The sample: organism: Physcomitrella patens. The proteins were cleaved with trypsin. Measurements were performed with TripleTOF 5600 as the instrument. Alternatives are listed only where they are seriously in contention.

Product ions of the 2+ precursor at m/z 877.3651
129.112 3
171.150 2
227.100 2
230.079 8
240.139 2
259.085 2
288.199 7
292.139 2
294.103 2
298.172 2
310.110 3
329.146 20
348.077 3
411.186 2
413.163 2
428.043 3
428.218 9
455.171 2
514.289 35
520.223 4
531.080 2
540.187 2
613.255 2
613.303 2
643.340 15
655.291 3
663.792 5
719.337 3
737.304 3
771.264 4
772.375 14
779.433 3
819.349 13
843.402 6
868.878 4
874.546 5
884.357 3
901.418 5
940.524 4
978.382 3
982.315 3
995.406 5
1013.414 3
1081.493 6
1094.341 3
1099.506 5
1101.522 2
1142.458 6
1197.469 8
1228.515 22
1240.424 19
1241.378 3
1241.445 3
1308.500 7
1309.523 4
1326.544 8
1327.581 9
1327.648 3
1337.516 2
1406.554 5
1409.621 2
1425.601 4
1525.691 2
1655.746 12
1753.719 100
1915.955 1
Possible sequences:
#1 NDVVES(+79.97)EEEEPEIR, probability 99%
Modified residues: phosphorylation on S6
Theoretical neutral mass: 1752.7091 Da
Error: +3.7 ppm
Intensity explained: 67%
Backbone bonds with an ion: 9 of 13
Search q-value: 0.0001
Precursor neutral mass: 1752.716 Da
Order taken from the database: N1-D2, S6-E7, P11-E12, I13-R14
Fragment ions: 1753.719 (parent), 514.289 (y4), 1228.515 (y10-H3PO4), 329.146 (b3), 1240.424 (b10), 643.340 (y5), 772.375 (y6), 428.218 (b4), 1327.581 (y11-H3PO4), 230.079 (b2), 1197.469 (y9), 1308.500 (y10-H2O), 288.199 (y2), 1142.458 (b10-H3PO4), 1099.506 (y9-H3PO4), 901.418 (y7), 1425.601 (y11), 129.112 (imm(R)), 884.357 (b8-H3PO4), 1013.414 (b9-H3PO4), 1094.341 (b9-NH3), 227.100 (int(EP)), 411.186 (b4-NH3)